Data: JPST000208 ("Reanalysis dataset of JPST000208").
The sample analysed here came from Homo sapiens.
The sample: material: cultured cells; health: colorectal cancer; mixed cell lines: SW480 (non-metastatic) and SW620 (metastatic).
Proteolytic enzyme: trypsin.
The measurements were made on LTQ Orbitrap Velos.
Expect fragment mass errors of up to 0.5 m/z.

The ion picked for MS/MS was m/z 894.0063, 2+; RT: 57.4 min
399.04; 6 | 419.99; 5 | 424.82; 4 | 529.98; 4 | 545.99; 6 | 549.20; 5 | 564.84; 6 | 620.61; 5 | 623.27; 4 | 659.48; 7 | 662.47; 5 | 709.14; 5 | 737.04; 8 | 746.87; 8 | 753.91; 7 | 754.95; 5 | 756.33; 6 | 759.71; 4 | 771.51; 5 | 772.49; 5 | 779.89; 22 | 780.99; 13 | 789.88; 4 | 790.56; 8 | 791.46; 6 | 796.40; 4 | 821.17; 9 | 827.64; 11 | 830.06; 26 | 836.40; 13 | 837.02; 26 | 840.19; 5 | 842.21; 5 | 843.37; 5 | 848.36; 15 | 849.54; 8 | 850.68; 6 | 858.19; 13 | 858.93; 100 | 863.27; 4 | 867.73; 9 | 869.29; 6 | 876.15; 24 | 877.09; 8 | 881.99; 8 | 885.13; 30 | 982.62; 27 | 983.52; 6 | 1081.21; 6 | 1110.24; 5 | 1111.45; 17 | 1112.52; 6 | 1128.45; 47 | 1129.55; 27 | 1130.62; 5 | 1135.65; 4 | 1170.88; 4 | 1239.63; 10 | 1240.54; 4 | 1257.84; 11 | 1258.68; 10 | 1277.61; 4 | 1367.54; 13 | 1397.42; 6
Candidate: DISTLEPLKKLEC(+57.02)LK [99%]
PTMs: carbamidomethylation on C13
Monoisotopic mass: 1785.9910 Da
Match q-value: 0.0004
From protein: Acidic leucine-rich nuclear phosphoprotein 32 family member B (ANP32B, Q92688)
Organism: Homo sapiens
Neutral mass: 1785.998 Da
Order not shown by the fragments: S3-L5, K9-L11, C13-K15
Peaks accounted for:
m/z 419.99: y3
m/z 549.20: y4
m/z 1128.45: y9
m/z 564.84: y9²⁺
m/z 779.89: y13²⁺
m/z 836.40: y14²⁺
m/z 529.98: b5
m/z 756.33: b7
m/z 869.29: b8
m/z 1367.54: b12
m/z 1111.45: y9-NH3
m/z 1239.63: y10-H2O
m/z 399.04: b4-H2O
m/z 885.13: prec-H2O²⁺
m/z 1112.52: y9-NH3 iso1
m/z 1129.55: y9 iso1